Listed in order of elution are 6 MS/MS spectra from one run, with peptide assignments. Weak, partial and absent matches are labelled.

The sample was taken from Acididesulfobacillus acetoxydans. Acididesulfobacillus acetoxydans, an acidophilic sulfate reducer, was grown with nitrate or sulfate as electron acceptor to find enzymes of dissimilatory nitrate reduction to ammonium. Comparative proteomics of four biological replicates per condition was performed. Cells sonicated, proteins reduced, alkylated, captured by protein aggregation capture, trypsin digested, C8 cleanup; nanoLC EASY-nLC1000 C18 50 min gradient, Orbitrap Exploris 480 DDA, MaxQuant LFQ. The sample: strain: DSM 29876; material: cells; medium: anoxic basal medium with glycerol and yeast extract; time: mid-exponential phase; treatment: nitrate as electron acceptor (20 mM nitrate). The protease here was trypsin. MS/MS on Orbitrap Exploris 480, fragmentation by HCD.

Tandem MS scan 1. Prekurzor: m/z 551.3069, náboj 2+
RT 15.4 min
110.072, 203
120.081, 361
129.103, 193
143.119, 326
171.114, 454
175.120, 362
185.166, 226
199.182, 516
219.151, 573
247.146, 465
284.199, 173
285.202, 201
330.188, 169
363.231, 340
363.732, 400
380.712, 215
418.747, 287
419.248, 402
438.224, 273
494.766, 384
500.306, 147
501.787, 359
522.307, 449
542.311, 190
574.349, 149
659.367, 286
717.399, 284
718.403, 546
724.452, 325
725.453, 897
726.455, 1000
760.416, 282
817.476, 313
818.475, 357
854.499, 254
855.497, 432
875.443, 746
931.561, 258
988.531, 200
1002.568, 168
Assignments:
y1 175.120
y4 522.307
y5 659.367
y5++ 330.188
y6 760.416
y6++ 380.712
y7 875.443
y7++ 438.224
y8 988.531
y8++ 494.766
a2 199.182
prec-H2O++ 542.311
H immonium 110.072
Peptide candidates:
* ILDTHYAIR (very strong, 99%)
Mass error: +1.3 ppm
Explained intensity: 30%
Backbone bonds with an ion: 6 of 8
Protein match: Hdr-like menaquinol oxidoreductase iron-sulfur subunit 1 (DEACI_0675, A0A8S0XAK9)
Protein positions: 243-251

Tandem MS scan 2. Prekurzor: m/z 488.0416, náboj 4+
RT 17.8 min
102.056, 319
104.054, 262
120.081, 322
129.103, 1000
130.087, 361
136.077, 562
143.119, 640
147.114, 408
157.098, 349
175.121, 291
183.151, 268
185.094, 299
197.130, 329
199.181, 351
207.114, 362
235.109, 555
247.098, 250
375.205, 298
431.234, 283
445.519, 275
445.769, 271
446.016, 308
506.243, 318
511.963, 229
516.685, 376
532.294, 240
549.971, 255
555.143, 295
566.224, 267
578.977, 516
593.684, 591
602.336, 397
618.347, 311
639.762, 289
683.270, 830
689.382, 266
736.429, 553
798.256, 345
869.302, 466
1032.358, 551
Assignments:
y1 147.114
y13++ 736.429
y16+++ 593.684
y1-H2O 129.103
y1-NH3 130.087
a2 143.119
E immonium 102.056
Peptide candidates:
* GLPPLPAHRPLLEGPEKK (weak, 60%)

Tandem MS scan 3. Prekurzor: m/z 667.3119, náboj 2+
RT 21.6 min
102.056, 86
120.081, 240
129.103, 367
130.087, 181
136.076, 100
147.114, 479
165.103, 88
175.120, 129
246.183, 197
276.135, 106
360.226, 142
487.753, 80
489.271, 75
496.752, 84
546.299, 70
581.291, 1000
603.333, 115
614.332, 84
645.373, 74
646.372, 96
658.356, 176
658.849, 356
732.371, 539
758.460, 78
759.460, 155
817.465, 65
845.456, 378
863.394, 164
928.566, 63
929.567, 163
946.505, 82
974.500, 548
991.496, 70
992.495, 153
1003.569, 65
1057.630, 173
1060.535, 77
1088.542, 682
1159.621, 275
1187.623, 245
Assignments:
y1 175.120
y4 614.332
y8++ 581.291
E immonium 102.056
F immonium 120.081
Y immonium 136.076
Peptide candidates:
* GDFREDLYYR (strong, 90%)
Mass error: -0.5 ppm
Explained intensity: 20%
Backbone bonds with an ion: 3 of 9
Probably co-isolated: RFEGLEIENVK (2+), giving y1 147.114, y2 246.183, y3 360.226, b6 732.371, b7 845.456, b8 974.500, b9 1088.542

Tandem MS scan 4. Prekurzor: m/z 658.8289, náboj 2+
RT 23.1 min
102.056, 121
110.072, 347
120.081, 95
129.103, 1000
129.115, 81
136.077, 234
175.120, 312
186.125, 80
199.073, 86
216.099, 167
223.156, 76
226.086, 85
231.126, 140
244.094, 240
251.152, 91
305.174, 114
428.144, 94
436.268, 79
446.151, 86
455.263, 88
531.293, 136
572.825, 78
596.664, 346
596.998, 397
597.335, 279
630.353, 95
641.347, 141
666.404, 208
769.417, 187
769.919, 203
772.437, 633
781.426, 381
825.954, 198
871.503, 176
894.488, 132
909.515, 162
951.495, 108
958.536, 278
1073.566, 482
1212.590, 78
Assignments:
y1 175.120
y4 531.293
y6 772.437
y7 871.503
y8 958.536
y9 1073.566
b2 244.094
b4 446.151
y5-H2O 641.347
b2-H2O 226.086
b4-H2O 428.144
a2 216.099
int(VIQN) 455.263
E immonium 102.056
R immonium 129.115
Peptide candidates:
* NEDSVIQNLER (very strong, 99%)
Mass error: +4.9 ppm
Explained intensity: 38%
Backbone bonds with an ion: 6 of 10
Protein match: Ribulose-phosphate binding barrel protein (DEACI_2003, A0A8S0Y3N4)
Protein positions: 83-93
Probably co-isolated: GKHIEVTDALKDYVTKR (3+), giving b2 186.125, b4 436.268, y6 781.426, y7 909.515, b9 951.495

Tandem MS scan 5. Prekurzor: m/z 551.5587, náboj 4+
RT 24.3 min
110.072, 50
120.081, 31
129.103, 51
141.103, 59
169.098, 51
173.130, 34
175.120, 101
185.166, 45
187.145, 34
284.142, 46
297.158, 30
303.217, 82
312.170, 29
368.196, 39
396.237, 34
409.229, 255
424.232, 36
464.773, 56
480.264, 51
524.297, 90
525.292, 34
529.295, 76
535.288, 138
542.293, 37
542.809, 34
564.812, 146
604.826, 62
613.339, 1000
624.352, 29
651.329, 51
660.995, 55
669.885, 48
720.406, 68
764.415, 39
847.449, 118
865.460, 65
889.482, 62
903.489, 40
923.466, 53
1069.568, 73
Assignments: -
Peptide candidates: no peptide assigned

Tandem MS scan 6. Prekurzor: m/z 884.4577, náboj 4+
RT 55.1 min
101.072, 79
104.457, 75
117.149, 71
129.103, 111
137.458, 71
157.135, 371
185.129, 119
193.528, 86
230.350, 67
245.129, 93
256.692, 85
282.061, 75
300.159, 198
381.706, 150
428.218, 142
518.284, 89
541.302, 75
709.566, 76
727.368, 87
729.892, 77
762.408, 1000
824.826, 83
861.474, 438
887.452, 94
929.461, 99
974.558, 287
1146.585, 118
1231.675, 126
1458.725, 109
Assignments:
y4 518.284
y6 762.408
y6++ 381.706
y7 861.474
y8 974.558
y10 1231.675
b2 185.129
b3 300.159
b5 428.218
b6 541.302
b8 727.368
b14 1458.725
b14++ 729.892
b17++ 887.452
y1-H2O 129.103
b18-NH3++ 929.461
a2 157.135
int(PF) 245.129
Q immonium 101.072
Peptide candidates:
* AIDAGLGEDFIDKIADETVGTTAEQIVPFLEEK (strong, 90%)
Mass error: +10.0 ppm
Explained intensity: 82%
Backbone bonds with an ion: 12 of 32
Protein match: CO-methylating acetyl-CoA synthase (DEACI_1304, A0A8S0WGF2)
Protein positions: 683-715